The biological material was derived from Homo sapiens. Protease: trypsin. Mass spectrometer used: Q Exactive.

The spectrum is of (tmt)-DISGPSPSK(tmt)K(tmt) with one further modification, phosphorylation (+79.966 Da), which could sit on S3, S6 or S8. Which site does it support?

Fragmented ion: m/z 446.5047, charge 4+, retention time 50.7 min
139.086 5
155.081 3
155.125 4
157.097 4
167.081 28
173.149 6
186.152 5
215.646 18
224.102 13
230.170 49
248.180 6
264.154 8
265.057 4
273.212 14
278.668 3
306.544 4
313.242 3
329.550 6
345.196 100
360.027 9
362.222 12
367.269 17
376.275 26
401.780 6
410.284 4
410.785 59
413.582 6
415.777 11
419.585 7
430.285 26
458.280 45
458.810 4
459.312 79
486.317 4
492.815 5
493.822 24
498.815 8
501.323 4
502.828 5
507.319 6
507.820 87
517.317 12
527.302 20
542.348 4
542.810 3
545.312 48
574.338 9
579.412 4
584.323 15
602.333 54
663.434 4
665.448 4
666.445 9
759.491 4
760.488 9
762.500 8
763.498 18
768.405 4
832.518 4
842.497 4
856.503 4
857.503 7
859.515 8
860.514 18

The modification is on S6: (tmt)-DISGPS(ph)PSK(tmt)K(tmt). The signal assigned to y4(3+) at 306.544, y3(2+) at 410.785 and y4(2+) at 459.312 is compatible with S6 and not with S8. On the basis of y5(2+) at 542.810, b3 at 545.312 and b4 at 602.333, the site that fits is S6, not S3.

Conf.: probable
Labelled peaks:
376.28: y1 +K(tmt)
367.27: y2(2+) +K(tmt)
410.79: y3(2+) +S
459.31: y4(2+) +P
306.54: y4(3+)
542.81: y5(2+) +S(ph)
345.20: b1 +(tmt)-D
458.28: b2 +I
545.31: b3 +S
602.33: b4 +G
401.78: y3-H2O(2+)
493.82: y5-H3PO4(2+)
542.35: y6-H3PO4(2+)
527.30: b3-H2O
584.32: b4-H2O
768.41: b6-H3PO4
430.29: a2
517.32: a3
574.34: a4
155.08: int(GP)
265.06: int(PS(ph))
230.17: whole tag